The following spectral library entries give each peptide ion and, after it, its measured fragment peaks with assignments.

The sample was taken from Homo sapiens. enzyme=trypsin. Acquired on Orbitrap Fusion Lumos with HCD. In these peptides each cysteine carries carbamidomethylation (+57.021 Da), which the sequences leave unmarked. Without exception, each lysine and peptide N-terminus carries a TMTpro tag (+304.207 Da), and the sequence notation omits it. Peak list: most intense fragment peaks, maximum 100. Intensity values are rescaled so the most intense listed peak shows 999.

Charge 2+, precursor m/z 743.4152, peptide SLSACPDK
110.0713 ... 28; 136.0757 ... 13;
138.0548 ... 21; 144.0574 ... 14;
157.1237 ... 14; 173.1494 ... 16;
175.1187 ... 28; 178.4082 ... 999;
202.2272 ... 15; 209.7732 ... 15;
216.0882 ... 14; 230.1695 ... 146;
232.1766 ... 30; 233.1793 ... 51;
244.1287 ... 53; 245.1651 ... 15;
256.4485 ... 14; 257.3022 ... 13;
305.2137 ... 118 "whole tag"; 323.2246 ... 43;
364.2506 ... 15 "a1"; 376.2510 ... 35;
376.2872 ... 27; 388.2879 ... 30;
392.2458 ... 81 "b1"; 404.2826 ... 35;
418.2985 ... 31; 430.2786 ... 18;
443.5088 ... 15; 451.3190 ... 213 "y1";
458.7441 ... 18; 461.3028 ... 37;
477.3352 ... 26 "a2"; 485.5738 ... 13;
490.0477 ... 16; 505.3297 ... 41 "b2";
516.2188 ... 18; 518.3245 ... 24;
548.3702 ... 16; 554.1255 ... 15;
555.3278 ... 18; 563.3016 ... 20;
564.2951 ... 20; 564.4026 ... 22;
565.3618 ... 32; 568.3834 ... 17;
570.3339 ... 17; 575.3463 ... 110;
578.8262 ... 31; 588.2991 ... 16;
592.1996 ... 18; 592.3608 ... 53 "b3";
645.3910 ... 19 "b4-H2O"; 663.3979 ... 297 "b4";
696.4043 ... 16; 703.4128 ... 17;
704.3881 ... 16; 711.3535 ... 22;
711.4392 ... 59; 711.9252 ... 109;
729.4004 ... 21; 732.4159 ... 19;
734.4066 ... 31 "precursor-H2O++"; 759.4315 ... 22;
795.4351 ... 51 "a5"; 815.4322 ... 25;
823.4276 ... 236 "b5"; 835.1954 ... 18;
883.9343 ... 17; 884.4914 ... 25;
887.4835 ... 25; 894.4642 ... 37 "y5";
907.4953 ... 16; 922.4274 ... 21;
929.6499 ... 19; 929.7086 ... 20;
938.8438 ... 19; 939.4943 ... 39;
939.8326 ... 21; 981.4958 ... 78 "y6";
1015.5411 ... 21; 1035.5063 ... 141 "b7";
1050.5637 ... 24; 1061.6140 ... 41;
1094.5822 ... 32 "y7"; 1169.5657 ... 16;
1181.6093 ... 38; 1254.6487 ... 27;
1256.6528 ... 24; 1261.7316 ... 27;
1264.7476 ... 21; 1267.7412 ... 27;
1307.6624 ... 24; 1313.6844 ... 31;
1323.6921 ... 43; 1324.6830 ... 133;
1325.6804 ... 279; 1328.6890 ... 108;
1329.6927 ... 154; 1330.6982 ... 266
Reliability: secure, 98%

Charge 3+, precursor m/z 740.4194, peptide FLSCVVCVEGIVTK
110.6805 ... 13; 138.8105 ... 17;
138.8884 ... 17; 156.8730 ... 19;
158.0171 ... 22; 162.7487 ... 18;
178.4001 ... 58; 178.4046 ... 656;
178.4112 ... 999; 195.7602 ... 20;
198.7421 ... 23; 199.7884 ... 32;
205.7602 ... 18; 209.6794 ... 19;
211.0680 ... 17; 211.5846 ... 20;
213.5527 ... 19; 217.6256 ... 23;
227.3952 ... 19; 227.8116 ... 20;
230.1698 ... 22; 232.1111 ... 29;
232.3536 ... 20; 235.1523 ... 22;
257.3862 ... 22; 260.1062 ... 55;
370.8359 ... 27; 389.1480 ... 56 "internal-CVE";
397.7145 ... 26; 410.7476 ... 107;
410.7667 ... 22; 451.3198 ... 177 "y1";
451.5345 ... 23; 452.2839 ... 24 "b1";
456.2534 ... 78; 492.6711 ... 21;
505.7869 ... 77; 542.5323 ... 23;
549.0646 ... 23; 552.3678 ... 227 "y2";
634.7908 ... 21; 651.4363 ... 204 "y3";
706.6463 ... 24; 707.8386 ... 24;
721.4193 ... 54; 784.4368 ... 26 "y11++";
812.4309 ... 133 "b4"; 820.4886 ... 33;
821.5383 ... 67 "y5"; 837.0847 ... 26;
911.4980 ... 183 "b5"; 929.5835 ... 25;
929.6492 ... 40; 950.5798 ... 44 "y6";
967.0764 ... 29; 1010.5658 ... 198 "b6";
1079.5857 ... 70; 1170.5972 ... 54 "b7";
1246.8291 ... 23; 1423.1608 ... 30;
1467.4921 ... 25; 1583.6290 ... 26;
1820.2485 ... 23; 1822.1073 ... 89;
1885.0244 ... 26; 1886.3854 ... 30
Reliability: secure, 99%

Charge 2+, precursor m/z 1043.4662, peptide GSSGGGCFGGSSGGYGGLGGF
120.0807 ... 170 "Imm-F"; 136.0756 ... 189 "Imm-Y";
143.1178 ... 60 "internal-GL-CO"; 166.0860 ... 212 "y1";
171.1124 ... 63 "internal-GL"; 175.1187 ... 43;
178.4071 ... 999; 178.4135 ... 81;
193.0970 ... 33 "internal-GY-CO"; 197.1281 ... 26;
199.7878 ... 28; 221.0916 ... 42 "internal-GY";
223.1072 ... 122 "y2"; 228.1339 ... 80 "internal-GGL";
229.0930 ... 33; 230.1700 ... 58;
253.0927 ... 37; 257.1606 ... 53;
262.1186 ... 29 "y3-H2O"; 278.1131 ... 99 "internal-GGY";
280.1288 ... 175 "y3"; 285.1553 ... 88 "internal-GGLG";
290.1138 ... 27; 314.1818 ... 80;
335.1349 ... 30 "internal-GGYG"; 337.1513 ... 26;
342.1768 ... 54; 346.1752 ... 58;
362.2355 ... 106 "b1"; 363.2023 ... 30;
364.1614 ... 27; 376.1619 ... 28;
389.1974 ... 32; 392.1565 ... 37;
393.2127 ... 73 "y4"; 403.1971 ... 55;
420.2239 ... 53; 421.2735 ... 29 "a2";
432.2234 ... 35; 434.2008 ... 49;
449.2676 ... 78 "b2"; 461.1775 ... 37;
462.2310 ... 44; 477.2449 ... 59;
489.2450 ... 50; 505.2387 ... 27;
507.2556 ... 72 "y6"; 507.7345 ... 43;
508.3053 ... 26 "a3"; 518.2896 ... 29 "b3-H2O";
530.1988 ... 34; 536.2463 ... 102;
536.2996 ... 137 "b3"; 548.2094 ... 58;
564.7560 ... 51; 566.2201 ... 36;
593.3220 ... 95 "b4"; 599.2687 ... 29;
643.2853 ... 29; 650.3428 ... 126 "b5";
671.2933 ... 37; 671.7960 ... 41;
691.3044 ... 28; 699.8051 ... 38;
700.3066 ... 48; 707.3633 ... 146 "b6";
776.3857 ... 62; 838.8621 ... 26;
839.3997 ... 135 "a7"; 867.3945 ... 483 "b7";
867.4583 ... 28; 923.4557 ... 31;
986.4672 ... 165 "a8"; 1012.0316 ... 211;
1014.4628 ... 331 "b8"; 1071.4836 ... 257 "b9";
1100.5100 ... 28 "a10"; 1128.5055 ... 263 "b10";
1187.5430 ... 77 "a11"; 1197.5278 ... 45 "b11-H2O";
1198.5323 ... 48 "b11-H2O 13C"; 1215.5377 ... 183 "b11";
1274.5707 ... 39 "a12"; 1275.5770 ... 57 "a12 13C";
1284.5558 ... 50 "b12-H2O"; 1302.5688 ... 72 "b12";
1342.5824 ... 44; 1359.5916 ... 64 "b13";
1360.5947 ... 81 "b13 13C"; 1389.6179 ... 27;
1416.6128 ... 119 "b14"; 1417.6121 ... 196 "b14 13C";
1551.6759 ... 55 "a15"; 1552.6832 ... 110;
1579.6716 ... 37 "b15"; 1580.6793 ... 75;
1637.6946 ... 53; 1694.7194 ... 62;
1822.1323 ... 58; 1886.1869 ... 34
Reliability: secure, 99%